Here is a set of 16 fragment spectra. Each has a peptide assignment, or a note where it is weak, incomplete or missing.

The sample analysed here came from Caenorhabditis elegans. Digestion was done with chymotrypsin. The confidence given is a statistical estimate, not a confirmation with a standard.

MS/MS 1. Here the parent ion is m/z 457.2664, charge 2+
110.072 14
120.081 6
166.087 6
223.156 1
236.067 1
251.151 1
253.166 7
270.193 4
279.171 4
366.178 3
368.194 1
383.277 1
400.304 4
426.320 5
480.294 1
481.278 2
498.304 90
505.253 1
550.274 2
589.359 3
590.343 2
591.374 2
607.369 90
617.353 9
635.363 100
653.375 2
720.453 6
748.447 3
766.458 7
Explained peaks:
y1+ +F	166.087
y2+ +L	279.171
b2+ +IR	270.193
b3+ +L	383.277
b4+ +D	498.304
b5+ +H	635.363
b6+ +L	748.447
b2-NH3+	253.166
b4-H2O+	480.294
b4-NH3+	481.278
b5-H2O+	617.353
a5+	607.369
a6+	720.453
internal HL-CO	223.156
internal HL	251.151
internal LDH	366.178
Imm-H	110.072
Imm-F	120.081
Potential peptides:
* IRLDHLF (prob. 95%)
Backbone bonds with an ion: 5 of 6; Protein's organism: Caenorhabditis elegans

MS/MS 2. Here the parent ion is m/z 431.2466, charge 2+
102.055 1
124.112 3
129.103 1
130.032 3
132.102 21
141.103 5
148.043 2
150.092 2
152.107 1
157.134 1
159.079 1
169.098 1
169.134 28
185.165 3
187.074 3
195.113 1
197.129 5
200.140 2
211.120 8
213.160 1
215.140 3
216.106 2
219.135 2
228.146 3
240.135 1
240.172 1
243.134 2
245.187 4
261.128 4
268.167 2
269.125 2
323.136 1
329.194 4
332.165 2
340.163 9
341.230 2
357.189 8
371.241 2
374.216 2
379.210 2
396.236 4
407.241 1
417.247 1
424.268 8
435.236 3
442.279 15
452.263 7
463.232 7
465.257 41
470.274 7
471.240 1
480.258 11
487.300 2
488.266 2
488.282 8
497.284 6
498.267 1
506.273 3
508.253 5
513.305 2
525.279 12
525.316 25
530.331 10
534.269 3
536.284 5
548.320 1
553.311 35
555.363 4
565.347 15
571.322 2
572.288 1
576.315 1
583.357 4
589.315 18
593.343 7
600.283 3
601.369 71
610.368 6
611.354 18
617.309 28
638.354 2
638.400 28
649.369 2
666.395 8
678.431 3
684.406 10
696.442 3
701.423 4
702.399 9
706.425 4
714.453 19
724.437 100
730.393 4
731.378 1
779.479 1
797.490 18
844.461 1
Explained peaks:
y1+ +L	132.102
y2+ +I	245.187
y4+ +RE	530.331
y5+ +A	601.369
y6+ +L	714.453
b2+ +M[Oxidation]L	261.128
b3+ +A	332.165
b4+ +R	488.266
b5+ +E	617.309
b6+ +I	730.393
y4-NH3+	513.305
y5-H2O+	583.357
y6-H2O+	696.442
b2-CH4SO+	197.129
b3-CH4SO+	268.167
b4-CH4SO+	424.268
b4-NH3+	471.240
b5-CH4SO+	553.311
b5-NH3+	600.283
b6-CH4SO+	666.395
b6-NH3++	357.189
a5+	589.315
a6+	702.399
internal LAR	341.230
internal LARE	470.274
Imm-E	102.055
Potential peptides:
* M[Oxidation]LAREIL (prob. 98%)
Backbone bonds with an ion: 6 of 6; Protein's organism: Caenorhabditis elegans

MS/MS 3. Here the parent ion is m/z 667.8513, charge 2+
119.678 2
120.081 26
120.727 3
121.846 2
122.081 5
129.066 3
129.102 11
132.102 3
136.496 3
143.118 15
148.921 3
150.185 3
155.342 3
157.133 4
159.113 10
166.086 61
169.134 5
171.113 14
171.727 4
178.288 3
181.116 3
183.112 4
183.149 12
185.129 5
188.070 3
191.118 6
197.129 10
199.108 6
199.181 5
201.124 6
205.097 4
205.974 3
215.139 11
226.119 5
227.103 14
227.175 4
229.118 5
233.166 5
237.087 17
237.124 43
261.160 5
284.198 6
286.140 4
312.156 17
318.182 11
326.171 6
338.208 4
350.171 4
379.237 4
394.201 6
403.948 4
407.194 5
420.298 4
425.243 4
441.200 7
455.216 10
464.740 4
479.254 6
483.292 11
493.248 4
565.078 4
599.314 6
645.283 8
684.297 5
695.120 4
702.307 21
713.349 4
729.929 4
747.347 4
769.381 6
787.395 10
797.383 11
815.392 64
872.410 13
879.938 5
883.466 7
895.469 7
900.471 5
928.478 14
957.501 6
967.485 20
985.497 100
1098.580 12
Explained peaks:
y1+ +F	166.086
y2+ +A	237.124
b6+	645.283
b7+ +G	702.307
b8+ +I	815.392
b9+ +L	928.478
b9++	464.740
b10+ +G	985.497
b10++	493.248
b11+ +L	1098.580
b2-NH3+	226.119
b7-H2O+	684.297
b8-H2O+	797.383
b10-H2O+	967.485
a8+	787.395
a10+	957.501
internal GI-CO	143.118
internal LA-CO	157.133
internal GI	171.113
internal LA	185.129
internal IL-CO	199.181
internal IL	227.175
internal GIL	284.198
internal DGI	286.140
Imm-F	120.081
Potential peptides:
* KNDATDGILGLAF (prob. 98%)
Backbone bonds with an ion: 7 of 12; Protein's organism: Caenorhabditis elegans

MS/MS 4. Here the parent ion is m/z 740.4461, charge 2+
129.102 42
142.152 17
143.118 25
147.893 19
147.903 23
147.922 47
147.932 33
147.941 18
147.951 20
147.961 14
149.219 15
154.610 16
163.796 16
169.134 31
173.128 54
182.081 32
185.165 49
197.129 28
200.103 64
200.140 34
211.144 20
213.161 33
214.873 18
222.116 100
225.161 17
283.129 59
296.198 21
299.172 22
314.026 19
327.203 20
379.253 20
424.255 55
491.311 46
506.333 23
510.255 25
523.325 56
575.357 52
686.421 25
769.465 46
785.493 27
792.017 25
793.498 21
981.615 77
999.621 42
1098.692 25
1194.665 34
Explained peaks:
y1+ +Y	182.081
y2+ +T	283.129
b2+ +VL	213.161
b5+ +AKY	575.357
b7+ +PL	785.493
b9+ +LT	999.621
b10+ +V	1098.692
b9-H2O+	981.615
b9-H2O++	491.311
a2+	185.165
Potential peptides:
* VLAKYPLLTVVTY (prob. 98%)
Backbone bonds with an ion: 7 of 12; Protein's organism: Caenorhabditis elegans

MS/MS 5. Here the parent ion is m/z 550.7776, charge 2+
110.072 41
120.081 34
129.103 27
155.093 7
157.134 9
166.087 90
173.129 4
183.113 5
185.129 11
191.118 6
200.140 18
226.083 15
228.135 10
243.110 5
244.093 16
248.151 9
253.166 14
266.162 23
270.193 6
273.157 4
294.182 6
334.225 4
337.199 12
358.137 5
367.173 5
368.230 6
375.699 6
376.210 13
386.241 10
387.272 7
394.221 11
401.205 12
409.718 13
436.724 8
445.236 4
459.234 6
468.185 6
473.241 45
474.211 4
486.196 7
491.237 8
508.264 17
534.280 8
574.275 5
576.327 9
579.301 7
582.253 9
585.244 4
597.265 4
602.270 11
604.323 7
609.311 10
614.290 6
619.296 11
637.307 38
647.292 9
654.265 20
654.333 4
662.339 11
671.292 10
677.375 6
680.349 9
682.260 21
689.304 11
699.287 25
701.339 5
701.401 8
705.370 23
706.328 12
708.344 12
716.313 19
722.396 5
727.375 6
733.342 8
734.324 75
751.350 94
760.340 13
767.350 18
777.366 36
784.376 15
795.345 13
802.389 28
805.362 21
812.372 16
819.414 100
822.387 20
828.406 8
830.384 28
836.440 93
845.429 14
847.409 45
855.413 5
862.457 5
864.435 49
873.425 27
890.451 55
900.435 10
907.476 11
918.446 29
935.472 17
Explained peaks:
y1+ +F	166.087
b2+ +HK	266.162
b3+ +Q	394.221
b4+ +N	508.264
b5+ +E	637.307
b6+ +N	751.350
b7+ +L	864.435
b8+ +A	935.472
y8-H2O++	473.241
b2-H2O+	248.151
b3-H2O+	376.210
b4-NH3+	491.237
b5-H2O+	619.296
b6-H2O+	733.342
b6-NH3+	734.324
b6-H2O++	367.173
b7-NH3+	847.409
b8-NH3+	918.446
b8-H2O++	459.234
a5+	609.311
a7+	836.440
a8+	907.476
internal NEN	358.137
internal QNEN	486.196
Imm-H	110.072
Imm-F	120.081
Potential peptides:
* HKQNENLAF (prob. 95%)
Backbone bonds with an ion: 7 of 8; Protein's organism: Caenorhabditis elegans

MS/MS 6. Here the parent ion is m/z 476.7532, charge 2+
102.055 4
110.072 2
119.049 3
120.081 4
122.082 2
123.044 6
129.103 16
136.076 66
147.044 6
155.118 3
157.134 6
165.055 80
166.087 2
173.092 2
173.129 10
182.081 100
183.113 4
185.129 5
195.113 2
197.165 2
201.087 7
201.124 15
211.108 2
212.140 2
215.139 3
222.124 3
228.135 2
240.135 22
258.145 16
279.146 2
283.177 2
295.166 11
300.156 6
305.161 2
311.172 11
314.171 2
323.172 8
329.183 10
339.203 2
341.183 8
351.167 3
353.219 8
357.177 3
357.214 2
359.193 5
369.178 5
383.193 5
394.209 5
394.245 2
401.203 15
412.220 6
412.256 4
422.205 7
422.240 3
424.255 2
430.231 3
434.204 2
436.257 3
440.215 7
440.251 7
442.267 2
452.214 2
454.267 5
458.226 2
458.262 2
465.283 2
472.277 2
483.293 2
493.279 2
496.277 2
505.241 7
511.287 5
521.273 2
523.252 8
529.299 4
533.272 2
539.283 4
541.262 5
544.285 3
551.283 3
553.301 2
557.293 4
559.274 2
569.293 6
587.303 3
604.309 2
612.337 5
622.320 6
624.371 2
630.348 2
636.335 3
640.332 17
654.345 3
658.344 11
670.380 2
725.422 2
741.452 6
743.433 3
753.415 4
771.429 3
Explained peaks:
y1+ +Y	182.081
y2+ +L	295.166
b2+ +EK	258.145
b3+ +T	359.193
b4+ +V	458.262
b5+ +E	587.303
b6+ +A	658.344
b7+ +L	771.429
b2-H2O+	240.135
b3-H2O+	341.183
b4-H2O+	440.251
b5-H2O+	569.293
b6-H2O+	640.332
b7-H2O+	753.415
a1+	102.055
a6+	630.348
a7+	743.433
internal AL-CO	157.134
internal EA-CO	173.092
internal TV-CO	173.129
internal TV-H2O	183.113
internal AL	185.129
internal EA	201.087
internal TV	201.124
internal VEA	300.156
internal EAL	314.171
internal TVEA	401.203
Imm-Y	136.076
Potential peptides:
* EKTVEALY (prob. 95%)
Backbone bonds with an ion: 6 of 7

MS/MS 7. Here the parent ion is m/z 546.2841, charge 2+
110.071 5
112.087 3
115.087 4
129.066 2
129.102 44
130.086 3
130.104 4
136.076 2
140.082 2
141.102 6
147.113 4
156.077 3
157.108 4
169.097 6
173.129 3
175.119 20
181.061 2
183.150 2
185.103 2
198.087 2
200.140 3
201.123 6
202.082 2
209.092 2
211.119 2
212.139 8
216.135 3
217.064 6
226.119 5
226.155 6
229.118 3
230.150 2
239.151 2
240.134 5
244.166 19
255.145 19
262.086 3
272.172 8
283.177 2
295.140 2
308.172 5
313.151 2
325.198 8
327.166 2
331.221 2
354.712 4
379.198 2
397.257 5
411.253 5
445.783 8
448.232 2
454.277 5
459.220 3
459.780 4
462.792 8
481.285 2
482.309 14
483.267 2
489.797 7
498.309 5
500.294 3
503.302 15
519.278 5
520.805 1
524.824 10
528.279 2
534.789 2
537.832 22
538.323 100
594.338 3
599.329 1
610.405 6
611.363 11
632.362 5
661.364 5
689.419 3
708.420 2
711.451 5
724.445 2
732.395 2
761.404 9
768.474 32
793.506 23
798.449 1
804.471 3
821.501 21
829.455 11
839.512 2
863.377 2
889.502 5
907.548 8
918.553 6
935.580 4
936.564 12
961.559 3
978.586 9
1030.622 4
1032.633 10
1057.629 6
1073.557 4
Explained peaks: no ion series assigned
Potential peptides: not identified

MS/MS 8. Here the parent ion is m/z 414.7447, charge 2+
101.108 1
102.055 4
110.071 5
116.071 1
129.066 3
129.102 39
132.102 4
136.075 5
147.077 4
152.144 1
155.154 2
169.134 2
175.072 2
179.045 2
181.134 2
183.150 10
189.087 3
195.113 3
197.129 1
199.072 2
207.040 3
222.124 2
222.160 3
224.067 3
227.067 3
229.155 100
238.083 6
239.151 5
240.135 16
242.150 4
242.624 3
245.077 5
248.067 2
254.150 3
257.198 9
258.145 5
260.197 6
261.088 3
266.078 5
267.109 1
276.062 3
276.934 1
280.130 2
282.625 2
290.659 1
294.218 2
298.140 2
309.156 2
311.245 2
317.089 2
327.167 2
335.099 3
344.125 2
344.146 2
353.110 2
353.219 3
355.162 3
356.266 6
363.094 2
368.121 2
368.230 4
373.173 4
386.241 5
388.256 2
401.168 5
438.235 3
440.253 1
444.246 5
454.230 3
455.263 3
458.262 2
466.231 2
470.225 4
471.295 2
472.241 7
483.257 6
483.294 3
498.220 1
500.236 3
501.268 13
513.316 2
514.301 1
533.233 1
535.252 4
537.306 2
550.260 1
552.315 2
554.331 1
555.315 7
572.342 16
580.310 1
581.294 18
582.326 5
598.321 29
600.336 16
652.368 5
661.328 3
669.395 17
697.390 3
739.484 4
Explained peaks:
y1+ +L	132.102
y2+ +P	229.155
b2+ +KK	257.198
b3+ +E	386.241
b4+ +D	501.268
b5+ +V	600.336
b6+ +P	697.390
b3-H2O+	368.230
b4-H2O+	483.257
b4-NH3++	242.624
b5-H2O+	582.326
a1+	101.108
a5+	572.342
a6+	669.395
internal EDV	344.146
internal KED-H2O	355.162
internal KED	373.173
internal KEDV	472.241
Imm-E	102.055
Potential peptides:
* KKEDVPL (prob. 80%)

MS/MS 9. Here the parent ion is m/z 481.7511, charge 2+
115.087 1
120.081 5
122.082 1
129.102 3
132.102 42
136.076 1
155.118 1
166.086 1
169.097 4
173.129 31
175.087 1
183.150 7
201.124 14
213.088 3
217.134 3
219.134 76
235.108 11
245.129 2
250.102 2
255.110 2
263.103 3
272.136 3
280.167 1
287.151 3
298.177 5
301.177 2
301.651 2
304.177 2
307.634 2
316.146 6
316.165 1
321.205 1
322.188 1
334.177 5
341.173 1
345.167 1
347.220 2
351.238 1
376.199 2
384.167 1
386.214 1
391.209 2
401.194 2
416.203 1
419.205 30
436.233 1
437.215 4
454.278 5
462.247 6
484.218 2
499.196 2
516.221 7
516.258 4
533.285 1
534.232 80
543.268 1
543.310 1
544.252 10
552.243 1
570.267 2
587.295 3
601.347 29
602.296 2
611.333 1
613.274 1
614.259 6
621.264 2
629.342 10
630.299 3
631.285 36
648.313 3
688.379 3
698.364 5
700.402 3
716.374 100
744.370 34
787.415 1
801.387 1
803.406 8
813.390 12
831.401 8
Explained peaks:
y1+ +L	132.102
y2+ +S	219.134
y6+	700.402
b2+ +DF	263.103
b3+ +R	419.205
b4+ +D	534.232
b5+ +P	631.285
b5++	316.146
b6+ +I	744.370
b7+ +S	831.401
b7++	416.203
y2-H2O+	201.124
b3-H2O+	401.194
b4-H2O+	516.221
b5-H2O+	613.274
b5-NH3+	614.259
b5-NH3++	307.634
b7-H2O+	813.390
a2+	235.108
a3+	391.209
a6+	716.374
a7+	803.406
internal DP	213.088
internal RD	272.136
internal PIS-H2O	280.167
internal PIS	298.177
internal FR	304.177
internal FRDP	516.258
Imm-F	120.081
Potential peptides:
* DFRDPISL (prob. 90%)
Backbone bonds with an ion: 6 of 7; Protein's organism: Caenorhabditis elegans

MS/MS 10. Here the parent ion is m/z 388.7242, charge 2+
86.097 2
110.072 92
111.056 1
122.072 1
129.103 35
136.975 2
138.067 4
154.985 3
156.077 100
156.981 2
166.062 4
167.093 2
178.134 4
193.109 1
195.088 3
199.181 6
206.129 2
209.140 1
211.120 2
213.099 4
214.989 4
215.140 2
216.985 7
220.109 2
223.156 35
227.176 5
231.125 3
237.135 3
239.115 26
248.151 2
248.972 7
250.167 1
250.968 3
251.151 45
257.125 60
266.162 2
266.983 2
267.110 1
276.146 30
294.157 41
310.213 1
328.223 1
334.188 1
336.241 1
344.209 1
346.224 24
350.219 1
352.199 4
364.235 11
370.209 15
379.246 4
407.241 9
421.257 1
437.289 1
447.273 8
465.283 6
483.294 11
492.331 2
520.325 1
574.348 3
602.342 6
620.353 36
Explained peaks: no ion series assigned
Potential peptides: unknown

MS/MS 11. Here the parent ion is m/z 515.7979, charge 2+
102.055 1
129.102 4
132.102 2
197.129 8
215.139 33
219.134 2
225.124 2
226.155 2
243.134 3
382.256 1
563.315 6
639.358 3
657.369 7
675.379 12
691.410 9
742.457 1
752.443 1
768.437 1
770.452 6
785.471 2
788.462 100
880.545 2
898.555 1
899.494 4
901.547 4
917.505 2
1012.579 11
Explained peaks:
y1+ +L	132.102
y2+ +S	219.134
y5+ +RTS	563.315
y6+ +K	691.410
y7+ +P	788.462
y8+ +L	901.547
b2+ +EL	243.134
b8+	899.494
y7-H2O+	770.452
b2-H2O+	225.124
a1+	102.055
a2+	215.139
internal PK	226.155
internal PKR	382.256
internal PKRTSS	657.369
Potential peptides:
* ELPKRTSSL (prob. 98%)
Backbone bonds with an ion: 6 of 8; Protein's organism: Caenorhabditis elegans

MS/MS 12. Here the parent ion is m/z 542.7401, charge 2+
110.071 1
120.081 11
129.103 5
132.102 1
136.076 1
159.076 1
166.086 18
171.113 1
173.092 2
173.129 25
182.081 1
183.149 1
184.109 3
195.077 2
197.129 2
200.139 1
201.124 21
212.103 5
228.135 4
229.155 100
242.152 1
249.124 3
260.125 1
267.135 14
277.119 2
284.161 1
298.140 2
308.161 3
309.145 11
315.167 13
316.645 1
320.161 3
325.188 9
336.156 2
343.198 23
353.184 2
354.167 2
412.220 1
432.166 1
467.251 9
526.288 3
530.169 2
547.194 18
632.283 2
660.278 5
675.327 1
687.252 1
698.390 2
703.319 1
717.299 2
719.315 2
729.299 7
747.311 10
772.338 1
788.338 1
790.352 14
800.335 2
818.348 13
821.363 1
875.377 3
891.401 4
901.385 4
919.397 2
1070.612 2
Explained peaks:
y1+ +F	166.086
y2+ +T	267.135
b3+ +DRC[Carbamidomethyl]	432.166
b4+ +D	547.194
b5+ +I	660.278
b6+ +S	747.311
b7+ +A	818.348
b8+ +T	919.397
y2-H2O+	249.124
y3-H2O+	320.161
b4-NH3+	530.169
b6-H2O+	729.299
b7-H2O+	800.335
b8-H2O+	901.385
a5+	632.283
a6+	719.315
a7+	790.352
a8+	891.401
internal SAT	260.125
Imm-F	120.081
Potential peptides:
* DRC[Carbamidomethyl]DISATF (prob. 99%)
Backbone bonds with an ion: 6 of 8

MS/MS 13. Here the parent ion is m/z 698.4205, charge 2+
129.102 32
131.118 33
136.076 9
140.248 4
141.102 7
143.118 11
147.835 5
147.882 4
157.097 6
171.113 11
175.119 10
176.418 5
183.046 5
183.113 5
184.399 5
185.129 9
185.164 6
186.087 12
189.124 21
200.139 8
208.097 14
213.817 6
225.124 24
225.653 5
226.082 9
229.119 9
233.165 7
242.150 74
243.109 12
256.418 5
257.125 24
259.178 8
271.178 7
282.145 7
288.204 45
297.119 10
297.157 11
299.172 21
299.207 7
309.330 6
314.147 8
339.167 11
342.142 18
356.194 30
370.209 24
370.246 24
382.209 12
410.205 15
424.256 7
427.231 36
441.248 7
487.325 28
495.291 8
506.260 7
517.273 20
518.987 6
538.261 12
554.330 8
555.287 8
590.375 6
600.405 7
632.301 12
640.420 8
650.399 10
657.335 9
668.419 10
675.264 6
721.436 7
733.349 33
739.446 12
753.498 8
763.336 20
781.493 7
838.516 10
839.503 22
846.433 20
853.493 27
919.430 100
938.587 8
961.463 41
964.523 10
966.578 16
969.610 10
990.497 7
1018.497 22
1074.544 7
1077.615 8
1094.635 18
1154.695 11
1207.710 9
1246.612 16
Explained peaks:
y2+ +AV	189.124
y5+ +KGI	487.325
y6+ +L	600.405
y9+ +IQQ	969.610
y11+ +NA	1154.695
b2+ +LQ	242.150
b3+ +N	356.194
b4+ +A	427.231
b10+	1094.635
b11+ +I	1207.710
y2-H2O+	171.113
y8-NH3+	839.503
b2-NH3+	225.124
b3-NH3+	339.167
b4-NH3+	410.205
b10-NH3+	1077.615
internal NAI	299.172
internal LKG	299.207
internal QNA	314.147
internal IQQ	370.209
internal QLK	370.246
internal AIQQ	441.248
Potential peptides:
* LQNAIQQLKGIAV (prob. 99%)
Backbone bonds with an ion: 7 of 12; Protein's organism: Caenorhabditis elegans

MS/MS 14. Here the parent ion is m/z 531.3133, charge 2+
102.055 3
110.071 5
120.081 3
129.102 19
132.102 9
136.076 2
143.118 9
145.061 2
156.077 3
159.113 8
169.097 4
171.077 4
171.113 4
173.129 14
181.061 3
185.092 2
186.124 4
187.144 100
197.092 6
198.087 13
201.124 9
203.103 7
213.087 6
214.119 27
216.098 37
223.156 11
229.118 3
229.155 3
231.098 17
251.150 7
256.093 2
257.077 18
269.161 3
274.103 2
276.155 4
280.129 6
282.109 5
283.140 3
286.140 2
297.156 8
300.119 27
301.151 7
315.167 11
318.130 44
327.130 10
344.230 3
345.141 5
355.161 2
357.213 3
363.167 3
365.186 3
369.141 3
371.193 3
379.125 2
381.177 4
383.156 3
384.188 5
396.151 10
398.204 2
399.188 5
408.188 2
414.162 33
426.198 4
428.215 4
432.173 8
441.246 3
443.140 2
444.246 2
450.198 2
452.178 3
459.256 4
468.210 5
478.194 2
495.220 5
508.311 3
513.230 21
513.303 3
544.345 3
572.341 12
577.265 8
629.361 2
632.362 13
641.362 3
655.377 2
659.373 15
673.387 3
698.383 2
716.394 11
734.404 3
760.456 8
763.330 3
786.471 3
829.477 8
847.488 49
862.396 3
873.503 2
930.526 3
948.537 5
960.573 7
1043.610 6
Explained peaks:
y1+ +L	132.102
y3+ +SG	276.155
y6+ +KDL	632.362
y7+ +K	760.456
y8+ +S	847.488
y9+ +L	960.573
b6+	673.387
b7+ +L	786.471
b8+ +S	873.503
b9+ +G	930.526
y2-H2O+	171.113
y8-H2O+	829.477
b6-H2O+	655.377
a2+	187.144
internal SKK	344.230
internal KDL	357.213
internal KDLS	444.246
internal SKKD	459.256
Potential peptides:
* TLSKKDLSGL (prob. 99%)
Backbone bonds with an ion: 8 of 9; Protein's organism: Caenorhabditis elegans

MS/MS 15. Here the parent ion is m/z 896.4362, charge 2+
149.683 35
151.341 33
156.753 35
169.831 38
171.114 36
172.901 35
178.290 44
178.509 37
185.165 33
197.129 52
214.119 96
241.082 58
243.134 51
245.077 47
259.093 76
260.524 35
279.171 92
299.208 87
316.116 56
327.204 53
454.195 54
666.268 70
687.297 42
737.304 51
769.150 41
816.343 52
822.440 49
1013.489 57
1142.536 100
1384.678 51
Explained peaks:
y2+ +IF	279.171
b3+ +VGG	214.119
b4+ +L	327.204
b11+	1013.489
b12+ +E	1142.536
a4+	299.208
Potential peptides:
* VGGLPSDATSQELEEIF (prob. 90%)
Backbone bonds with an ion: 5 of 16; Protein's organism: Caenorhabditis elegans

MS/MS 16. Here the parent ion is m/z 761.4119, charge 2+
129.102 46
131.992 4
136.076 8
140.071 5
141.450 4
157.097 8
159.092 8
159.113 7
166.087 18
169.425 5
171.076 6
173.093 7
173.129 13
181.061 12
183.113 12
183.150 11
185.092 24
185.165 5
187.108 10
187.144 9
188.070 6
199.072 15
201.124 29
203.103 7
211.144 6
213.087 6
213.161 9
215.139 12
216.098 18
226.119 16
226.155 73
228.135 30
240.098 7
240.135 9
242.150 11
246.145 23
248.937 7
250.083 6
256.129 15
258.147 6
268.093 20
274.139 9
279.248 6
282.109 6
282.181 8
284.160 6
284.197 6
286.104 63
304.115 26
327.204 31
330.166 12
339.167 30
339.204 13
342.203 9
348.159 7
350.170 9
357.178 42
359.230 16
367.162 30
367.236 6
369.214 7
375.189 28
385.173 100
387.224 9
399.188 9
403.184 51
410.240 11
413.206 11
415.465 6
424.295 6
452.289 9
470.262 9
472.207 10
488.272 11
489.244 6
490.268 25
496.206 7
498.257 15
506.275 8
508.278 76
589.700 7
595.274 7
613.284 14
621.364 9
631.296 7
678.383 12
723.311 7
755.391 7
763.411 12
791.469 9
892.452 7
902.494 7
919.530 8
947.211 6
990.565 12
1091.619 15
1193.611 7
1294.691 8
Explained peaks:
y4+	508.278
y5+ +L	621.364
y6+ +G	678.383
y7+ +I	791.469
y8+ +Q	919.530
y9+ +A	990.565
y10+ +T	1091.619
b3+ +LDT	330.166
y4-H2O+	490.268
y8-NH3+	902.494
b4-H2O+	413.206
a2+	201.124
Imm-Y	136.076
Potential peptides:
* LDTTTAQIGLPKTY (prob. 99%)
Backbone bonds with an ion: 8 of 13; Protein's organism: Caenorhabditis elegans